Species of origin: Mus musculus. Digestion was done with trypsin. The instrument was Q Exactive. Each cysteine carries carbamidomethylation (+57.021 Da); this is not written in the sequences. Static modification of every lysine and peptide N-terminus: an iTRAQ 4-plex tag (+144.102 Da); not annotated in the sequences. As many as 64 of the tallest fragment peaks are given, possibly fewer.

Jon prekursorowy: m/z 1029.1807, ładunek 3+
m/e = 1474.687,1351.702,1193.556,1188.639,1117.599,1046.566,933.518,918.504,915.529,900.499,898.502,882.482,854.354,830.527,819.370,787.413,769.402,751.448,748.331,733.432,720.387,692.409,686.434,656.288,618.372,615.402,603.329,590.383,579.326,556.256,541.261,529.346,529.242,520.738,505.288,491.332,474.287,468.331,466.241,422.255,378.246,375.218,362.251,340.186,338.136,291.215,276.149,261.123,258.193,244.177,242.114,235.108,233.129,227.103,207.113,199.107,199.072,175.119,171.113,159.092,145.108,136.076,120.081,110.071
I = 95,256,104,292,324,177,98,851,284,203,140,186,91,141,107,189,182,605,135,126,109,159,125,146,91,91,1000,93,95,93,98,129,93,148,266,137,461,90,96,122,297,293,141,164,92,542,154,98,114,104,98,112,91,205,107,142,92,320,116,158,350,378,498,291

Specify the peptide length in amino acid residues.
The peptide is 25 residues long.

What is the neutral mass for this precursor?
Mass (neutral) 3084.520 Da, computed as (m/z − 1.00728) × 3.

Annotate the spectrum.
[(603.329, "b(4)"), (918.504, "y(7)"), (120.081, "Imm-F"), (474.287, "b(3)"), (136.076, "Imm-Y"), (145.108, "cleaved tag"), (1117.599, "y(9)"), (175.119, "y(1)"), (375.218, "b(2)"), (1188.639, "y(10)"), (1351.702, "y(11)"), (227.103, "internal EP"), (900.499, "b(7)"), (787.413, "b(6)"), (882.482, "b(7)-H2O"), (769.402, "b(6)-H2O"), (1046.566, "y(8)"), (340.186, "internal PEL"), (692.409, "y(5)"), (276.149, "b(1)"), (656.288, "internal PSLQDD"), (199.107, "internal EP-CO"), (235.108, "internal YA"), (207.113, "internal YA-CO"), (541.261, "internal PSLQD"), (466.241, "y(3)"), (1474.687, "b(12)"), (579.326, "y(4)")]

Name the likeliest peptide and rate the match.
  MVVEPSLQDDSEFLYAAQPELLQYR 99%